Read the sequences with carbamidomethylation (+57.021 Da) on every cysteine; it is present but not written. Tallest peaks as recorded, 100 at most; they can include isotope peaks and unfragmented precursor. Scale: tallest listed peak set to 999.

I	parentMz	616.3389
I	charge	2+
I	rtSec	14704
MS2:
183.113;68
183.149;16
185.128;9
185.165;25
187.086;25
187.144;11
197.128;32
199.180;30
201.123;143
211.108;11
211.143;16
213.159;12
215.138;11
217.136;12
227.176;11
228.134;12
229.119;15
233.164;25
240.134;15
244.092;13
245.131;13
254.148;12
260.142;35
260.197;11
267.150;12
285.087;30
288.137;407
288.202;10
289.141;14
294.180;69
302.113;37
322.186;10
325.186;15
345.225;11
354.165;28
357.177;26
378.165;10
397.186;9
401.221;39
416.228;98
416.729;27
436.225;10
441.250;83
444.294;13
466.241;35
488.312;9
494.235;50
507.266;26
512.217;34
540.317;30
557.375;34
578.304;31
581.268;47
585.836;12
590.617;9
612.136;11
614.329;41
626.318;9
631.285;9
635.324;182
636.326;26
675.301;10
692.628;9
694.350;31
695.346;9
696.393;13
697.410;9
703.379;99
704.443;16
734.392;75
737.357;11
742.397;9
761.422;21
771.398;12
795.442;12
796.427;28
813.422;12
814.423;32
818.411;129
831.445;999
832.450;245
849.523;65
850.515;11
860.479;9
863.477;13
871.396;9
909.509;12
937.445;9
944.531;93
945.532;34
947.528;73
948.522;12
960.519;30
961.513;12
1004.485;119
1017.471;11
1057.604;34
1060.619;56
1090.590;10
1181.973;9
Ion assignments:
m/z 322.186: y2 +FR
m/z 436.225: y3 +N
m/z 507.266: y4 +A
m/z 578.304: y5 +A
m/z 635.324: y6 +G
m/z 734.392: y7 +V
m/z 831.445: y8 +P
m/z 416.228: y8 2+
m/z 944.531: y9 +L
m/z 1057.604: y10 +I
m/z 288.137: b2 +[+43.0058]-MI
m/z 401.221: b3 +L
m/z 814.423: y8-NH3
m/z 260.142: a2
m/z 183.149: internal LP-CO
m/z 197.128: internal PV
m/z 199.180: internal IL-CO
m/z 211.143: internal LP
m/z 227.176: internal IL
m/z 228.134: internal VGA
m/z 254.148: internal PVG
m/z 325.186: internal PVGA
m/z 289.141: b2 M+1
m/z 416.729: y8 2+ M+1
m/z 636.326: y6 M+1
m/z 832.450: y8 M+1
m/z 945.532: y9 M+1
Peptide call: [+43.0058]-MILPVGAANFR
Reliability: 99%
Close rivals: n/a
Mods: carbamylation on the N-terminus | Source protein: Alpha-enolase (ENO1, P06733) | Position in protein: 169-179 | Measured neutral mass: 1230.663 Da

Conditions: Sample organism: Homo sapiens. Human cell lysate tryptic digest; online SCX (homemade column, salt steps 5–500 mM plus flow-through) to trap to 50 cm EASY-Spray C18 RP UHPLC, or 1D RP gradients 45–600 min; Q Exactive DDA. Sample details: material: cell lysate tryptic digest; method: 1D RP UHPLC-MS/MS, 360 min gradient. Fragment ions were generated by HCD.